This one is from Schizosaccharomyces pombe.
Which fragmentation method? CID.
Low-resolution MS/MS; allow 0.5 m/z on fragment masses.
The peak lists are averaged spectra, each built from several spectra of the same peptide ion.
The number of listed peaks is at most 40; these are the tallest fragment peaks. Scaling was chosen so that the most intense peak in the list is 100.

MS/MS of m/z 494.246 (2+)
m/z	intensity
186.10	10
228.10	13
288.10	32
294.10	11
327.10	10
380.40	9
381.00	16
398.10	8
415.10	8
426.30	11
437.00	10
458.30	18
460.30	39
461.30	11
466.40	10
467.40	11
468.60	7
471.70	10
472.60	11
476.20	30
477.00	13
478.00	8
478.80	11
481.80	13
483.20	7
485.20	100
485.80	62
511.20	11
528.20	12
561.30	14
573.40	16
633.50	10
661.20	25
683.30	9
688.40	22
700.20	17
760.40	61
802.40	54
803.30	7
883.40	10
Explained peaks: {"186.10": "b2", "288.10": "y2", "398.10": "b4-NH3", "415.10": "b4", "460.30": "y4", "461.30": "y4+i", "485.20": "prec-H2O(2+)", "511.20": "b5-NH3", "528.20": "b5", "573.40": "y5", "683.30": "b7-NH3", "688.40": "y6", "700.20": "b7", "802.40": "y7", "803.30": "y7+i"}
Putative peptide: NANDLGDIR (confidence 99%)
Modifications: none | Bond coverage: 5 of 8 | Protein match: Pre-mRNA-splicing factor prp1 (prp1, Q12381) | Protein positions: 253-261 | Order not fixed by the main ion series: N1-A2, G6-D7, I8-R9